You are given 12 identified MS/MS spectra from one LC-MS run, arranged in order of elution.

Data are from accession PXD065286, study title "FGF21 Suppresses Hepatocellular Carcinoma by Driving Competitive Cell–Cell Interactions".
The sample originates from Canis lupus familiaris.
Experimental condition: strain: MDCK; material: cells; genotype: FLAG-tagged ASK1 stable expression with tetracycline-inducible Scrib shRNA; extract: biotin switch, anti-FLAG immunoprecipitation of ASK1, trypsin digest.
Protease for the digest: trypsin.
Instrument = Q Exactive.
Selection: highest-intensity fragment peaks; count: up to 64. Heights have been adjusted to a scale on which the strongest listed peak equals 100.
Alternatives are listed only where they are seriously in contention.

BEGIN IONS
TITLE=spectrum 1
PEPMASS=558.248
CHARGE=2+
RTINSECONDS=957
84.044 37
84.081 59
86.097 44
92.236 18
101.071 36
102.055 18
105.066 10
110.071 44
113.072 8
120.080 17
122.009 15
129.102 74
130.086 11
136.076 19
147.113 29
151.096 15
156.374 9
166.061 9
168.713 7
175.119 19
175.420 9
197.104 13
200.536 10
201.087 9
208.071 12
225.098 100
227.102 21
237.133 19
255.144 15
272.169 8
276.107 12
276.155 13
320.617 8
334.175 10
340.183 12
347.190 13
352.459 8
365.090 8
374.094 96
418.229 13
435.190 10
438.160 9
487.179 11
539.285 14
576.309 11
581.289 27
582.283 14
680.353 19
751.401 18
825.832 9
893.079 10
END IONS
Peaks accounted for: y1 +K at 147.113, y2 +E at 276.155, y3 +A at 347.190, y4 +A at 418.229, y5 +Y at 581.289, y6 +V at 680.353, y7 +A at 751.401, b3 +C[+45.9877]SQ at 365.090, y1-18 at 129.102, y1-17 at 130.086, a1 at 122.009, imm. E-18 at 84.044, imm. K-17 at 84.081, imm. Q at 101.071, imm. E at 102.055, imm. Y at 136.076
Best candidate: C[+45.9877]SQAVYAAEK (90%)

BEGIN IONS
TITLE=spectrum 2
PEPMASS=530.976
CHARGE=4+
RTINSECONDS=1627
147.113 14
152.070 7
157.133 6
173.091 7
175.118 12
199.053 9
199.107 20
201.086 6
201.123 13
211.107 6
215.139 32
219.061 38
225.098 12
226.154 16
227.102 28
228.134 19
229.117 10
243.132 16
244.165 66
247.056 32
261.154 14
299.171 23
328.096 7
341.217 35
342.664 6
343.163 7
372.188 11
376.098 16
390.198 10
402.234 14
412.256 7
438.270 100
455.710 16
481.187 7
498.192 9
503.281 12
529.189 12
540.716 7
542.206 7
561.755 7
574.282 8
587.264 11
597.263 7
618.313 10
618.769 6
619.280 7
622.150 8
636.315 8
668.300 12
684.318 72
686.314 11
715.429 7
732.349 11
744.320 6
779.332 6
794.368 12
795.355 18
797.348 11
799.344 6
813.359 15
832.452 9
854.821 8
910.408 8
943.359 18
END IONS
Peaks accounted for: y1 +K at 147.113, y2 +P at 244.165, y4 +SA at 402.234, y6 +GD at 574.282, y8 +GY at 794.368, y9 +C[+45.9877] at 943.359, y10(2+) +H at 540.716, y16(2+) at 854.821, b2 +LE at 243.132, b9(2+) at 455.710, y2-18 at 226.154, a2 at 215.139
Best candidate: LEAVSHASDMHC[+45.9877]GYGDSAPK (90%)
Looks chimeric with: VQALEEANNDLENK (3+), giving b2 at 228.134, y2 at 261.154, b3 at 299.171, y3 at 390.198, b4 at 412.256, y4 at 503.281, y6 at 732.349

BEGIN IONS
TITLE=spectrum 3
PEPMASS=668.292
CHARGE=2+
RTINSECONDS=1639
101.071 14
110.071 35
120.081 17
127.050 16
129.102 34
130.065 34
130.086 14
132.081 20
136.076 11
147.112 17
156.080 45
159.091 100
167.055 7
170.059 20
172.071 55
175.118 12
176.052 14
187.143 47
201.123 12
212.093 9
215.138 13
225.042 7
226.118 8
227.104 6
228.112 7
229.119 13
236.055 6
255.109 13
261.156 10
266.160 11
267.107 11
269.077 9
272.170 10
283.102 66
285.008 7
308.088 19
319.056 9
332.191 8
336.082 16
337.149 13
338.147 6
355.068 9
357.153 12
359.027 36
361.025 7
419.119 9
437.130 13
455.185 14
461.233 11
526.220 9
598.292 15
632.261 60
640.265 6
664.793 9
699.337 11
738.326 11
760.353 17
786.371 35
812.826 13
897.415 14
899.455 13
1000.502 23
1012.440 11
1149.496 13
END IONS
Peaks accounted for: y1 +K at 147.112, y2 +N at 261.156, y3 +A at 332.191, y4 +E at 461.233, y5 +H at 598.292, y6 +T at 699.337, y7 +S at 786.371, y8 +I at 899.455, y9 +T at 1000.502, y10 +C[+45.9877] at 1149.496, b2 +WC[+45.9877] at 336.082, b3 +T at 437.130, y1-18 at 129.102, y1-17 at 130.086, b3-18 at 419.119, a2 at 308.088, int HEA at 338.147, int STHE at 455.185, imm. H at 110.071, imm. W at 159.091
Best candidate: WC[+45.9877]TISTHEANK (90%)

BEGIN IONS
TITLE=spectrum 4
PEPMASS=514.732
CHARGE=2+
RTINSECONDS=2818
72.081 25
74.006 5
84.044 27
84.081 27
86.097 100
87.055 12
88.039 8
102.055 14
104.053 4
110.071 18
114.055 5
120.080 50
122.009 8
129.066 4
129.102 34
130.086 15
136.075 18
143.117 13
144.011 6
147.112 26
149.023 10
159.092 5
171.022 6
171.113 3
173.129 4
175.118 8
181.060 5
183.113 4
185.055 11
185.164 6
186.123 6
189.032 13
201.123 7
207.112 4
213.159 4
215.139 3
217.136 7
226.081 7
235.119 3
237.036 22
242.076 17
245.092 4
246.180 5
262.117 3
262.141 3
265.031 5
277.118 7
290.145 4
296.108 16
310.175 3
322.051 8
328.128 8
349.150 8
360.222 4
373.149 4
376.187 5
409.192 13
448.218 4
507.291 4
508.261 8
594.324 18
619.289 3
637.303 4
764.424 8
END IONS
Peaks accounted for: y1 +K at 147.112, y2 +V at 246.180, y3 +N at 360.222, y4 +F at 507.291, y5 +S at 594.324, y7 +GI at 764.424, b2 +DC[+45.9877] at 265.031, b3 +G at 322.051, y1-18 at 129.102, y1-17 at 130.086, a1 at 88.039, a2 at 237.036, int GI-28 at 143.117, int GI at 171.113, int IS-28 at 173.129, int IS-18 at 183.113, int IS at 201.123, int FN at 262.117, int SFN at 349.150, int SFNV at 448.218, imm. V at 72.081, imm. K-17 at 84.081, imm. L/I at 86.097, imm. N at 87.055, imm. F at 120.080
Best candidate: DC[+45.9877]GISFNVK (90%)

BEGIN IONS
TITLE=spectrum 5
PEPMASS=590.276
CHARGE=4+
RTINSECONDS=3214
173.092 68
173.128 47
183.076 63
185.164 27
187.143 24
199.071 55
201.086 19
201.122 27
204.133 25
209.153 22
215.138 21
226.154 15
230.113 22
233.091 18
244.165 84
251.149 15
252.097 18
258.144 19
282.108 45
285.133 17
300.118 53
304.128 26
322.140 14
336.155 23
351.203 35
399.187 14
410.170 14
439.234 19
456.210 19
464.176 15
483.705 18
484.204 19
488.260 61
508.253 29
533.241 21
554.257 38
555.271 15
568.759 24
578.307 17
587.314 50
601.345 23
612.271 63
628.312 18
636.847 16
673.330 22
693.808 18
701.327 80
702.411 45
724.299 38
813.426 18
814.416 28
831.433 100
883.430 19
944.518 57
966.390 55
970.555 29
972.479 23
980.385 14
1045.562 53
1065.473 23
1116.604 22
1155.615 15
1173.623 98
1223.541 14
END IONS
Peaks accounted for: y2 +PK at 244.165, y6 at 724.299, y8 +NQ at 966.390, y8(2+) at 483.705, y9 +V at 1065.473, y9(2+) at 533.241, y10(2+) +A at 568.759, y11 +S at 1223.541, y11(2+) at 612.271, y12(2+) +Y at 693.808, b3 +KYF at 439.234, b4 +D at 554.257, b5 +F at 701.327, b6 +L at 814.416, b8 +SA at 972.479, y2-18 at 226.154, b7-18 at 883.430, a5 at 673.330, int SAV at 258.144, int SAY-18 at 304.128, int SAY at 322.140, int FDF at 410.170, y8(2+) isotope at 484.204
Best candidate: KYFDFLSAYSAVNQGHC[+45.9877]HPK (90%)

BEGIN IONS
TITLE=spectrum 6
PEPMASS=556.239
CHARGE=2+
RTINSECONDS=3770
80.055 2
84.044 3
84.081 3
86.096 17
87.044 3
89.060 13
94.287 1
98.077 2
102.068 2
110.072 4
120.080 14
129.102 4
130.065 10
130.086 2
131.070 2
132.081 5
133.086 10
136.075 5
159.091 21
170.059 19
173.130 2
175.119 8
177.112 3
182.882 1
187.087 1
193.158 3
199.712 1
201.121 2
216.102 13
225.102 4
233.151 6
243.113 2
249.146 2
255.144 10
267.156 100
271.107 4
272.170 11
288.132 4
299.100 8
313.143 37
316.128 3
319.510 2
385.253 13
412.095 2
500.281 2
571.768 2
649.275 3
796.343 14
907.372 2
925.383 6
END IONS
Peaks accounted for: y1 +R at 175.119, y2 +P at 272.170, y3 +I at 385.253, y4 +D at 500.281, y5 +C[+45.9877] at 649.275, y6 +F at 796.343, y7 +E at 925.383, b2 +WE at 316.128, y2-17 at 255.144, y7-18 at 907.372, a2 at 288.132, int FC[+45.9877]D at 412.095, imm. E-18 at 84.044, imm. L/I at 86.096, imm. F at 120.080, imm. W at 159.091
Best candidate: WEFC[+45.9877]DIPR (90%)

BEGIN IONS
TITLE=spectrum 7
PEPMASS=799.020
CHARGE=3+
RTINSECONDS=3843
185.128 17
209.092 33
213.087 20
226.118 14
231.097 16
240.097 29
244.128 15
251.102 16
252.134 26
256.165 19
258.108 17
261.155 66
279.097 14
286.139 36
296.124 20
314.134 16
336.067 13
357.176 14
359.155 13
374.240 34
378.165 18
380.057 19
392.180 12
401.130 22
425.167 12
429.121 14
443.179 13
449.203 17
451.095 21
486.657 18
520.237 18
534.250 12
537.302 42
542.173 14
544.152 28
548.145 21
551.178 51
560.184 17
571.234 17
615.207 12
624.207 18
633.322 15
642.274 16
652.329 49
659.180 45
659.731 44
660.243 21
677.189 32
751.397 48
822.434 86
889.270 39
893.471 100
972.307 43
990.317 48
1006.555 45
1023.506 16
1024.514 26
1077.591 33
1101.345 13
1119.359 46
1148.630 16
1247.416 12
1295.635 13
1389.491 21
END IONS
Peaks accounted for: y2 +NK at 261.155, y3 +I at 374.240, y4 +Y at 537.302, y5 +D at 652.329, y6 +V at 751.397, y7 +A at 822.434, y8 +A at 893.471, y9 +L at 1006.555, y10 +A at 1077.591, y11 +A at 1148.630, b6 at 677.189, b8 +PD at 889.270, b9 +T at 990.317, b10 +E at 1119.359, b11 +Q at 1247.416, b13 +AA at 1389.491, y2-17 at 244.128, b2-18 at 209.092, b4-18 at 429.121, b5-18 at 544.152, b6-18 at 659.180, b9-18 at 972.307, b10-18 at 1101.345, int AL at 185.128, int DP at 213.087, int TE at 231.097, int EQ-18 at 240.097, int DY-28 at 251.102, int AAL at 256.165, int EQ at 258.108, int DY at 279.097, int AVD at 286.139, int PDT-18 at 296.124, int PDT at 314.134, int AC[+45.9877]D at 336.067, int AAVD at 357.176, int TEQ at 359.155, int VDY at 378.165, int C[+45.9877]DD at 380.057, int DYI at 392.180, int PDTE at 443.179, int AVDY at 449.203, int AC[+45.9877]DD at 451.095, int PAC[+45.9877]DD at 548.145, int PDTEQ at 571.234, int PDTEQA at 642.274
Best candidate: EPAC[+45.9877]DDPDTEQAALAAVDYINK (85%) / PEAC[+45.9877]DDPDTEQAALAAVDYINK (5%)

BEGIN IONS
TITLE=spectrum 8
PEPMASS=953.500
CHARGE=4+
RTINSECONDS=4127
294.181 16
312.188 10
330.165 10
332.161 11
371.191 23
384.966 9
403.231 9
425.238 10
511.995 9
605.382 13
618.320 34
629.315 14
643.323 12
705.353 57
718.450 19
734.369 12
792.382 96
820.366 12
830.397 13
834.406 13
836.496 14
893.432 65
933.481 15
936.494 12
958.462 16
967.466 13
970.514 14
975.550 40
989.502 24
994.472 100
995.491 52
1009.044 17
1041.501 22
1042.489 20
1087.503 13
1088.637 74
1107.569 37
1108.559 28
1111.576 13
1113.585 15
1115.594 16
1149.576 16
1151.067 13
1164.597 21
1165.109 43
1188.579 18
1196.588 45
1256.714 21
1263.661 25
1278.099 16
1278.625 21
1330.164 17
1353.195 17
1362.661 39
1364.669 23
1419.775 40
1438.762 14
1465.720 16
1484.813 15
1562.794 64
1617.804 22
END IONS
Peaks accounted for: y3 +LDR at 403.231, y5 +SQ at 618.320, y6 +S at 705.353, y7 +S at 792.382, y8 +T at 893.432, y9 +T at 994.472, y10 +I at 1107.569, y12 +GV at 1263.661, y14 +TT at 1465.720, y15 +P at 1562.794, y18(2+) +SM[+15.9949]H at 967.466, y22(2+) at 1196.588, b6 at 718.450, b8 +EQ at 975.550, b9 +L at 1088.637, b11 +PA at 1256.714, b12 +Y at 1419.775, y18-18(2+) at 958.462, b5-18(2+) at 294.181, b20-18(2+) at 1164.597, b20-17(2+) at 1165.109, int PAY at 332.161, int IEQ at 371.191
Best candidate: LKYSIIEQLPAYPTLFSM[+15.9949]HPTTGVITTSSSQLDR (90%)

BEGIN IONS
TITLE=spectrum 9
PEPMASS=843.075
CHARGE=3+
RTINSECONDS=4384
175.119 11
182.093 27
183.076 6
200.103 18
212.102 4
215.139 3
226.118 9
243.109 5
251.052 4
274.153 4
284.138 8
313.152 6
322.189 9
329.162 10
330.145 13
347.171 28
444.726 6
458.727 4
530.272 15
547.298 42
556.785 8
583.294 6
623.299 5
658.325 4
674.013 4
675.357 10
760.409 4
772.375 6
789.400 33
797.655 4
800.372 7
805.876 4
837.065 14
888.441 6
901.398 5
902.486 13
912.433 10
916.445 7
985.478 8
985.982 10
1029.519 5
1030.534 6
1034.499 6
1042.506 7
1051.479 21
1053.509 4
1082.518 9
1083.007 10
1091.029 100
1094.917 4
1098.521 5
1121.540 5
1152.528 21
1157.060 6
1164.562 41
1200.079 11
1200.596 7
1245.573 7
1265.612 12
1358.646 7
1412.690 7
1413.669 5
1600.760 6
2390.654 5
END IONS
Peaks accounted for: y1 +R at 175.119, y2 +F at 322.189, y4 +PQ at 547.298, y4(2+) at 274.153, y5 +Q at 675.357, y6 +N at 789.400, y7 +I at 902.486, y8 +C[+45.9877] at 1051.479, y9 +T at 1152.528, y10 +L at 1265.612, y11 +F at 1412.690, y15(2+) at 985.478, y16(2+) +N at 1042.506, y17(2+) +P at 1091.029, y18(2+) +F at 1164.562, y19(2+) +A at 1200.079, b2 +QA at 200.103, b3 +F at 347.171, y4-17 at 530.272, y5-17 at 658.325, y6-17 at 772.375, y17-17(2+) at 1082.518, b2-18 at 182.093, b2-17 at 183.076, b3-18 at 329.162, b3-17 at 330.145, b8-17 at 912.433, b9-17 at 1098.521, b10-17 at 1245.573, b10-17(2+) at 623.299, prec-18(3+) at 837.065, int PN at 212.102, int LT at 215.139, int QP at 226.118, int NQ at 243.109, int TC[+45.9877] at 251.052, int PNT at 313.152, int PNTNR at 583.294, y15(2+) isotope at 985.982
Best candidate: QAFPNTNRWFLTC[+45.9877]INQPQFR (90%)

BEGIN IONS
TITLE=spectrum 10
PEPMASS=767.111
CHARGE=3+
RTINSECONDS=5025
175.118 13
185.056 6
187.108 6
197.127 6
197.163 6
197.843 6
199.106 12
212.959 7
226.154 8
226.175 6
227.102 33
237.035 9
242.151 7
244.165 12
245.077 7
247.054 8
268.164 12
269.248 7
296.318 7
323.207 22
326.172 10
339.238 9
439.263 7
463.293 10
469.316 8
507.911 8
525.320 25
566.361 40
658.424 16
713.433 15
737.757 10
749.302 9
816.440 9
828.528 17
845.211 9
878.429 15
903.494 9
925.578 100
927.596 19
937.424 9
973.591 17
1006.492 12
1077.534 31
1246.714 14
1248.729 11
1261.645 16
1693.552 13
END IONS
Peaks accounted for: y1 +R at 175.118, y6 at 658.424, y8 +GL at 828.528, y9 +P at 925.578, y9(2+) at 463.293, b2 +DE at 245.077, b8 at 878.429, b10 +AG at 1006.492, b11 +A at 1077.534, b13 +LA at 1261.645, int GAL at 242.151, int LPG at 268.164
Best candidate: DELLAQHAAGALALPGLVAVLTR (90%)

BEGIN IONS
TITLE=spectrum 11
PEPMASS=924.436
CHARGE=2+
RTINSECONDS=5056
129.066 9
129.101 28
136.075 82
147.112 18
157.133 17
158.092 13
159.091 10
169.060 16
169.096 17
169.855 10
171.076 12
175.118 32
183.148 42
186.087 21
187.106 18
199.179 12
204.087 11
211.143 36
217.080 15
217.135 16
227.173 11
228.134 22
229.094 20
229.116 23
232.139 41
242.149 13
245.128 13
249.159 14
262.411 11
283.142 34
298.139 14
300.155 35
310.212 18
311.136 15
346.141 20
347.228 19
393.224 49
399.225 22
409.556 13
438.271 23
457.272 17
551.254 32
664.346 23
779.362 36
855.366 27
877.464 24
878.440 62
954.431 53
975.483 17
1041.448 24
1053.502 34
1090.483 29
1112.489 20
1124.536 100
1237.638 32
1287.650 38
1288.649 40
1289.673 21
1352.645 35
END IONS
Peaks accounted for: y1 +R at 175.118, y3 +AF at 393.224, y7 at 855.366, y8 +V at 954.431, y9 +V at 1053.502, y10 +A at 1124.536, y12 +DI at 1352.645, b2 +FY at 311.136, y1-17 at 158.092, b9-18 at 975.483, a2 at 283.142, int ADI at 300.155, int DIAV at 399.225, imm. Y at 136.075
Best candidate: FYNADIAVVEMSDAFR (99%)

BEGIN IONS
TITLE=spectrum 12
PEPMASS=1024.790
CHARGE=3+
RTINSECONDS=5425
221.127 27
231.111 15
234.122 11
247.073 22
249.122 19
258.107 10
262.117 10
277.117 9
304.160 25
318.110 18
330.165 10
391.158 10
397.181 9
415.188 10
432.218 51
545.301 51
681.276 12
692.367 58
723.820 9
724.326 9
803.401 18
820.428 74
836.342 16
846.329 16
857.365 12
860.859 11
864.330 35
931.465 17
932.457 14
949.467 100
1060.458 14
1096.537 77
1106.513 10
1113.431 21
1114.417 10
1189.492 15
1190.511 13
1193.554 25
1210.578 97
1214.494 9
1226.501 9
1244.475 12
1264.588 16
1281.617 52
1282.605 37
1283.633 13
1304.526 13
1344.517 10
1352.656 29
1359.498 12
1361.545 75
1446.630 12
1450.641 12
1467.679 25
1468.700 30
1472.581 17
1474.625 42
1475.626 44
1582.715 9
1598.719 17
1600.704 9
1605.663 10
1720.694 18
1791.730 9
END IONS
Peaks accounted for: y2 +ER at 304.160, y3 +Q at 432.218, y4 +L at 545.301, y5 +F at 692.367, y6 +Q at 820.428, y7 +E at 949.467, y8 +F at 1096.537, y9 +N at 1210.578, y10 +A at 1281.617, y11 +A at 1352.656, y12 +D at 1467.679, y13 +M at 1598.719, b2 +FT at 249.122, b7 at 864.330, b9 +PV at 1060.458, b10 +E at 1189.492, b11 +D at 1304.526, b12 +G at 1361.545, b12(2+) at 681.276, b13 +I at 1474.625, b14 +M at 1605.663, b15 +D at 1720.694, b16 +A at 1791.730, y3-17 at 415.188, y6-17 at 803.401, y7-18 at 931.465, y9-17 at 1193.554, y10-17 at 1264.588, y12-17 at 1450.641, b2-18 at 231.111, b7-18 at 846.329, a2 at 221.127, a7 at 836.342, a13 at 1446.630, int NF-28 at 234.122, int MD at 247.073, int EQ at 258.107, int NF at 262.117, int FE at 277.117, int MDA at 318.110, int TLD at 330.165, int NFE at 391.158, b13 isotope at 1475.626
Best candidate: FTLDC[+45.9877]THPVEDGIMDAANFEQFLQER (90%)